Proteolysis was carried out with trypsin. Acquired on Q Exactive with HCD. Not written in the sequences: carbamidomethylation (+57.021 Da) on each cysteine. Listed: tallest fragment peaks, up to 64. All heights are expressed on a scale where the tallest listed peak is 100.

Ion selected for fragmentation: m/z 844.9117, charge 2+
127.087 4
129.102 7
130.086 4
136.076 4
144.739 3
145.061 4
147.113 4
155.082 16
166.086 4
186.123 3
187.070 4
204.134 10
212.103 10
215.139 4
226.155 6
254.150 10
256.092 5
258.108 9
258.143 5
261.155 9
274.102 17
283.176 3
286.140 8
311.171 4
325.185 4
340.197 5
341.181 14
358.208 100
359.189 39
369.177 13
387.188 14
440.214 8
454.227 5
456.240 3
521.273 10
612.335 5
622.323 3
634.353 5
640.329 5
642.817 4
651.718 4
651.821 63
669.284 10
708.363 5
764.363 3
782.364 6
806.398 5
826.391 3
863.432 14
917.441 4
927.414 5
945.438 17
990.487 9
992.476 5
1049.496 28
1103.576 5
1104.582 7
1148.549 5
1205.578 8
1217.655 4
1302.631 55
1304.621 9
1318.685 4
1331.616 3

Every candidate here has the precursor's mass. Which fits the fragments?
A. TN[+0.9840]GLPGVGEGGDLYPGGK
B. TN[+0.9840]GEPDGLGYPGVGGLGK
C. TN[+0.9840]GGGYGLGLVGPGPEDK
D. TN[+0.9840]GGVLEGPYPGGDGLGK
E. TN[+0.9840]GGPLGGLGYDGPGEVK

TN[+0.9840]GLPGVGEGGDLYPGGK (A).

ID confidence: very strong
Matched peaks: 127.087 internal PG-CO, 129.102 y1-H2O, 130.086 y1-NH3, 136.076 immonium Y, 147.113 y1, 155.082 internal PG, 186.123 y2-H2O, 187.070 internal GE, 204.134 y2, 212.103 internal PGG, 254.150 internal PGV, 256.092 b3-H2O, 261.155 y3, 274.102 b3, 286.140 internal N[+0.9840]GL, 311.171 internal PGVG, 325.185 internal GLPG, 340.197 y4-H2O, 341.181 y4-NH3, 358.208 y4, 359.189 a4, 369.177 b4-H2O, 387.188 b4, 440.214 internal PGVGE, 521.273 y5, 612.335 a7, 622.323 b7-H2O, 634.353 y6, 640.329 b7, 642.817 y14-H2O++, 651.821 y14++, 708.363 y15++, 806.398 y8, 826.391 b9, 863.432 y9, 992.476 y10, 1049.496 y11, 1148.549 y12, 1205.578 y13, 1302.631 y14, 1331.616 b14